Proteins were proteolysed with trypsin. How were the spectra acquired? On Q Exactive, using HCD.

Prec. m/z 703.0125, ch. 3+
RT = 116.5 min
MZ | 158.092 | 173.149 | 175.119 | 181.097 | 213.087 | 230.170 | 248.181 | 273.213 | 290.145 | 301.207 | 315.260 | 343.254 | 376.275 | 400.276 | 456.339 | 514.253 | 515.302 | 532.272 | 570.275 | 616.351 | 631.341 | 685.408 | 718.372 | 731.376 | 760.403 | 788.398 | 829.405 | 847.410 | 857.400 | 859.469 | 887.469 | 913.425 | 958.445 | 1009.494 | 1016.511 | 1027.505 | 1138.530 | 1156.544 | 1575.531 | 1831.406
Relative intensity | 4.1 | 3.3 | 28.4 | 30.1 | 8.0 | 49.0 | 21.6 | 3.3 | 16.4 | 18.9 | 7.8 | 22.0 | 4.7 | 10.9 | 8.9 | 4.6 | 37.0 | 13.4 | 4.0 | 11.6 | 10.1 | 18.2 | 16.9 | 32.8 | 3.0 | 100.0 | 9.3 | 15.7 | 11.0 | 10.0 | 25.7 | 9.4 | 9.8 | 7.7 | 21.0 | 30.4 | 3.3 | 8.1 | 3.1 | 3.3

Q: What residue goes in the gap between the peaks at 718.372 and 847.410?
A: The gap comes to 129.038. The residue that fits is glutamate (E), residue mass 129.043.

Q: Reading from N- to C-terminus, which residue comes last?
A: Arginine (R)

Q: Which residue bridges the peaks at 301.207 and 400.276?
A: The two peaks differ by 99.069; this matches valine (V), residue mass 99.068.

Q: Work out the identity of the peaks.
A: 158.092: y1-NH3, 175.119: y1, 230.170: intact tag, 273.213: a1, 290.145: y2, 301.207: b1, 400.276: b2, 515.302: b3, 532.272: y4, 616.351: b4, 631.341: y5, 718.372: y6, 731.376: b5, 760.403: a6, 788.398: b6, 829.405: y7-H2O, 847.410: y7, 859.469: a7, 887.469: b7, 1016.511: b8, 1027.505: y9-CH4SO, 1156.544: y10-CH4SO

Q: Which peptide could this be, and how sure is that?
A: (tmt)-AVDTDGVEPM(ox)ESVLEDR
Est. probability: 90%